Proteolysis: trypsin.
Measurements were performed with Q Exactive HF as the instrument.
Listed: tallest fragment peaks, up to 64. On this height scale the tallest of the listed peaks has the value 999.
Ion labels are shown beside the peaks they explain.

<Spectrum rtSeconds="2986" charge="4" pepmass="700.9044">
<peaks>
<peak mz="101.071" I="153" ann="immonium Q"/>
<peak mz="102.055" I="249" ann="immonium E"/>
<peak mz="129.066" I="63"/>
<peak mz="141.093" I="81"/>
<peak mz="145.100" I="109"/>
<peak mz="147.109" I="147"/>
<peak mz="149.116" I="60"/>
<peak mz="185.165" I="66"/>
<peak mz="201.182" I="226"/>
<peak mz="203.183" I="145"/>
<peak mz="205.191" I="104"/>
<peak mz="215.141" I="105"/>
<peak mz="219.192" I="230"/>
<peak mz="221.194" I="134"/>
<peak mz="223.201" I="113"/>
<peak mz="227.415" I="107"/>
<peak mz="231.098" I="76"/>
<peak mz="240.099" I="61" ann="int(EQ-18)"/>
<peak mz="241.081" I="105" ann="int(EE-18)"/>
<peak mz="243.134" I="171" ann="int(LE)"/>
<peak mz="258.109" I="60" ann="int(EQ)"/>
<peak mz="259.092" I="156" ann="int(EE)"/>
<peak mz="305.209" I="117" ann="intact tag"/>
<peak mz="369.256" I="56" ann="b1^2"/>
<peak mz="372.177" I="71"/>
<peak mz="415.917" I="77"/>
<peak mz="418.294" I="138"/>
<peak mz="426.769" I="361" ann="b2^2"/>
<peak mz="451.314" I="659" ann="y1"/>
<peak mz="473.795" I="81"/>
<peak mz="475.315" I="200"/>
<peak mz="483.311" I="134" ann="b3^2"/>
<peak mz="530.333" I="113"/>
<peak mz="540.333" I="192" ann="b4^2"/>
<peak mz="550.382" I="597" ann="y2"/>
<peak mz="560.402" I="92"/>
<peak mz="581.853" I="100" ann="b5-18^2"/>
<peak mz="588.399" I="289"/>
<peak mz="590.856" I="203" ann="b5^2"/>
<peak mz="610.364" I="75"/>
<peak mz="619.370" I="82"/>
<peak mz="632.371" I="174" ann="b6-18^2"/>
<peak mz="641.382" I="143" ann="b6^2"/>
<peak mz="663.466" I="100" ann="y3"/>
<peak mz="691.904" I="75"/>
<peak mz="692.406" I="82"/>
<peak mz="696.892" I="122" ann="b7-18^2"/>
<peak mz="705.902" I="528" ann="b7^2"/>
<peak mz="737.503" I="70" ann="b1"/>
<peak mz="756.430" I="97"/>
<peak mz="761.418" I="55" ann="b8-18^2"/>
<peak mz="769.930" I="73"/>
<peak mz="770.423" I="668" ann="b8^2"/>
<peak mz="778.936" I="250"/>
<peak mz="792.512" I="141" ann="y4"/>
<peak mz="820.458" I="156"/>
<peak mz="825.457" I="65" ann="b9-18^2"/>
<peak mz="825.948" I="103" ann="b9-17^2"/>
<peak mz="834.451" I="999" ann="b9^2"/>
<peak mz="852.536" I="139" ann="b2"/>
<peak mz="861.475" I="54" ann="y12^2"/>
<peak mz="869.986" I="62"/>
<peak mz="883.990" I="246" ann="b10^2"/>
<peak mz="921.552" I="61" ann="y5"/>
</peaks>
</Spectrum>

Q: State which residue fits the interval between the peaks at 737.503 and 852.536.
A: Observed 115.033, residue mass 115.027, matched to aspartate (D).

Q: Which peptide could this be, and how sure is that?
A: {"(itraq8)-K(itraq8)DINTTEEQVLEEIVK(itraq8)": "99%"}

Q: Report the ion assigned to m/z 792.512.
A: mz=792.512; ion=y4; description=the last 4 residues (EIVK), charge 1+

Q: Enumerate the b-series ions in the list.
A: b1, b2, b3, b4, b5, b6, b7, b8, b9 and b10.

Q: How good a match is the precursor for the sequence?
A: Error in ppm: -4.0 (calculated m/z 700.9072).